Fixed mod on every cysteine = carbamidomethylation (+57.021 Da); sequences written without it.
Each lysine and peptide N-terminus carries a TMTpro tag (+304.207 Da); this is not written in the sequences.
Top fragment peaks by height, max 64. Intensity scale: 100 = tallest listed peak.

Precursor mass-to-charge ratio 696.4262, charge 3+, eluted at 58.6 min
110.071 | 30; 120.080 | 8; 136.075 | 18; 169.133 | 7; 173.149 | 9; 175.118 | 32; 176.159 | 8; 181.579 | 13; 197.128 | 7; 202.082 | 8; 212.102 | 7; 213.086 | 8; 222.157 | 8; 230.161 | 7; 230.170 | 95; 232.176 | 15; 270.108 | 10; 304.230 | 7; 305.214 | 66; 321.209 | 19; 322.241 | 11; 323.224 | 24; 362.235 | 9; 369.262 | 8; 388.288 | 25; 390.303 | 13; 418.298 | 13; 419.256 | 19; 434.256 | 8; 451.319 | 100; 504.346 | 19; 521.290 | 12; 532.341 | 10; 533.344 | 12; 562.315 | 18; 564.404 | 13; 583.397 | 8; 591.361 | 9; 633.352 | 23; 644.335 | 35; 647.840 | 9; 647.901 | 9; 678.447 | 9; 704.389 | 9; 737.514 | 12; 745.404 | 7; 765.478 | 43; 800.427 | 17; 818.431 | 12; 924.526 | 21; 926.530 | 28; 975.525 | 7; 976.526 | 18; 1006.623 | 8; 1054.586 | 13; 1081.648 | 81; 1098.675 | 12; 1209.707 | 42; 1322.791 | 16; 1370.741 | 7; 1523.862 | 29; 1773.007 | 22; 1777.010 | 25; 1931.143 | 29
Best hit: KTQDQISNIK - confident, 99%
Modified residues: only the fixed ones
Calculated mass: 2086.2568 Da
Error: -0.0 ppm
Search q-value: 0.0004
From protein: LIM and SH3 domain protein 1 (Lasp1, Q61792)
Residues: 112-121
Protein's organism: Mus musculus
Precursor neutral mass: 2086.257 Da
Peak annotations: 305.21 is whole tag, 369.26 is b1 2+, 451.32 is y1, 564.40 is y2, 678.45 is y3, 737.51 is b1, 765.48 is y4, 1006.62 is y6, 1081.65 is b4, 1209.71 is b5, 1322.79 is b6, 1523.86 is b8

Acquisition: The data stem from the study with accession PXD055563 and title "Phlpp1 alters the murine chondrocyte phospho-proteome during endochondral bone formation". Taxon: Mus musculus. Recorded for this sample: material: chondrocytes; extract: total protein (unenriched); fraction: 01. Digestion protease: trypsin. Measured on Orbitrap Fusion Lumos.